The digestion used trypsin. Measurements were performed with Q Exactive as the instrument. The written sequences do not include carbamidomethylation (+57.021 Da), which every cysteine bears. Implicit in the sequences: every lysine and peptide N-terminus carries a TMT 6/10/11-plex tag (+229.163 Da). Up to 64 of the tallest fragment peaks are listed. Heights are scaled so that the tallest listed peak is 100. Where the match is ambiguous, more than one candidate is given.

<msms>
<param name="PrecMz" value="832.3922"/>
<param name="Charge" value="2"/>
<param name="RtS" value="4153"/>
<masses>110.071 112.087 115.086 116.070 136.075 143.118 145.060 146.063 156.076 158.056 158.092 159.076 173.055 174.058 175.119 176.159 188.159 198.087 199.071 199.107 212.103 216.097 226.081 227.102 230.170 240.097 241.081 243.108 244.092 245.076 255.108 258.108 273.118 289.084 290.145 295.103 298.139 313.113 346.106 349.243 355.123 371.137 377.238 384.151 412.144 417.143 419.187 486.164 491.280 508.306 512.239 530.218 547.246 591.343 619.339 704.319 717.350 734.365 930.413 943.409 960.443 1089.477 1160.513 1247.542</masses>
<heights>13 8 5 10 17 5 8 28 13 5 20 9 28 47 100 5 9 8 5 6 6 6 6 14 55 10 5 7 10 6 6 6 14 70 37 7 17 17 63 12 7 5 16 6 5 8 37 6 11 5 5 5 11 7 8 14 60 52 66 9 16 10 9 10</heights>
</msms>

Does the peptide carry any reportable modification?
Modifications to report: none.

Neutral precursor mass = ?
The m/z less the proton mass (1.00728), all multiplied by 2, is 1662.770 Da.

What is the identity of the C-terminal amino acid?
Arginine, written R.

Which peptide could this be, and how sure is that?
FNQDPEAVDEDR, probability 99%

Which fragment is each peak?
175.12 y1+, 290.15 y2+, 419.19 y3+, 704.32 y6+, 930.41 y8+, 377.24 b1+, 491.28 b2+, 619.34 b3+, 734.37 b4+, 158.09 y1-NH3+, 273.12 y2-NH3+, 349.24 a1+, 591.34 a3+, 199.11 internal-PE-CO, 216.10 internal-QD-CO, 227.10 internal-PE, 243.11 internal-NQ, 244.09 internal-QD, 245.08 internal-DE, 298.14 internal-PEA, 112.09 imm R-NH3, 230.17 intact tag

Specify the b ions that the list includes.
b1, b2, b3 and b4.

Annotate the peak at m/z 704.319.
At m/z 704.319: y6+, corresponding to the last 6 residues (AVDEDR), charge 1+.

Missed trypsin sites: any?
No.

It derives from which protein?
Arginyl-tRNA--protein transferase 1 (ATE1, O95260), residues 453 to 464.